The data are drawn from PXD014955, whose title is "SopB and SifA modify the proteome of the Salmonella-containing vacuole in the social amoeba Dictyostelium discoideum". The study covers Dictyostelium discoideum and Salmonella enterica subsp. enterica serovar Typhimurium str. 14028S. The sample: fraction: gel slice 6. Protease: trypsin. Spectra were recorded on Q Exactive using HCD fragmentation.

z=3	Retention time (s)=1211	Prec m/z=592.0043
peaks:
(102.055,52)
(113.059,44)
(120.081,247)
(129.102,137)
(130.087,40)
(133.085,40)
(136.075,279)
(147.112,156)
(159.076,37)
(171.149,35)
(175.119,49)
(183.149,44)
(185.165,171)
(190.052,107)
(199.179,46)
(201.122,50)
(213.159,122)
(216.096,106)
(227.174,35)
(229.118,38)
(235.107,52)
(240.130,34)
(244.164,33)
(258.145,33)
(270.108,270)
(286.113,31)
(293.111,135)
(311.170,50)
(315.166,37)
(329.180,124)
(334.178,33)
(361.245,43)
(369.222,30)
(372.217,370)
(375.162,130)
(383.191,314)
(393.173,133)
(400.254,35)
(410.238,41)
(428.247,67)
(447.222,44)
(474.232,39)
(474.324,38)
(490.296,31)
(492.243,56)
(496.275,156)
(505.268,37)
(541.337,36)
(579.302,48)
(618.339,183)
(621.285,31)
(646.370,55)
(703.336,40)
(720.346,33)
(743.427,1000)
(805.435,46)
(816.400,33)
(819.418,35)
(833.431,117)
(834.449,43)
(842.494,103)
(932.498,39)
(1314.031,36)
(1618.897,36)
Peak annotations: 147.112 [y1], 361.245 [y3], 474.324 [y4], 646.370 [y5], 743.427 [y6], 372.217 [y6^2], 842.494 [y7], 213.159 [b2], 428.247 [b4], 541.337 [b5], 833.431 [b7], 932.498 [b8], 129.102 [y1-H2O], 130.087 [y1-NH3], 410.238 [b4-H2O], 816.400 [b7-NH3], 185.165 [a2], 400.254 [a4], 199.179 [int. IL-CO], 201.122 [int. EV-CO], 216.096 [int. SQ], 227.174 [int. IL], 229.118 [int. EV], 270.108 [int. PD[Carbamidomethyl]], 293.111 [int. YE], 311.170 [int. SQI-H2O], 315.166 [int. VSQ], 329.180 [int. SQI], 383.191 [int. PD[Carbamidomethyl]I], 492.243 [int. SQIY], 496.275 [int. PD[Carbamidomethyl]IL], 102.055 [E immonium], 136.075 [Y immonium]
Match: LVSQIYEVVPD[Carbamidomethyl]ILTK (0.90)
Elemental formula: C82H136N18O25; Intensity explained: 71%; Cleavages seen: 10 of 14; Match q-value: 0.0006; Protein: Citrate synthase, mitochondrial (cs, Q553V1); Location: 368-382; Protein's organism: Dictyostelium discoideum; Neutral mass: 1772.991 Da; Order not shown by the fragments: L1-V2, S3-Q4, Y6-E7, L13-T14